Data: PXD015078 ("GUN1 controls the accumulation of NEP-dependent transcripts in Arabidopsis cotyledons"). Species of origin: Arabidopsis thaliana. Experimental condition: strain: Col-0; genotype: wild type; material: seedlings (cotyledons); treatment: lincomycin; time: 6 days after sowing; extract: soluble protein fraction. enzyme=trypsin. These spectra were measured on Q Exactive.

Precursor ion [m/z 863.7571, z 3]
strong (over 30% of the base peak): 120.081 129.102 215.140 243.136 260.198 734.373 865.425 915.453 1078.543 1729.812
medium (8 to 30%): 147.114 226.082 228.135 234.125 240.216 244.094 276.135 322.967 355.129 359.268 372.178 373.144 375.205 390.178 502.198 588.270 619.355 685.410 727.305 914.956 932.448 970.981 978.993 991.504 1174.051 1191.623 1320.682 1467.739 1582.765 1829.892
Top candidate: LEENFQVFDFELSKEDMEVIK
Assignment confidence: 99%
Close rivals: none
Modified residues: none
Calculated mass: 2588.2356 Da
Error: +5.3 ppm
Share of listed intensity explained: 86%
Measured neutral mass: 2588.249 Da
Residues whose order the peaks leave open: L1-E2, N4-F5, K14-E15, M17-E18
Peaks accounted for: 120.08 is Imm-F, 129.10 is y1-H2O, 147.11 is y1, 215.14 is a2, 226.08 is int. EN-H2O, 228.14 is int. QV, 243.14 is b2, 244.09 is int. EN, 260.20 is y2, 276.14 is int. FQ, 359.27 is y3, 372.18 is b3, 375.21 is int. FQV, 390.18 is int. NFQ, 619.36 is y5, 734.37 is y6, 865.43 is y14^2+, 914.96 is y15^2+, 915.45 is y15^2+ isotope, 978.99 is y16^2+, 991.50 is y8, 1078.54 is y9, 1174.05 is y19^2+, 1191.62 is y10, 1320.68 is y11, 1467.74 is y12, 1582.77 is y13, 1729.81 is y14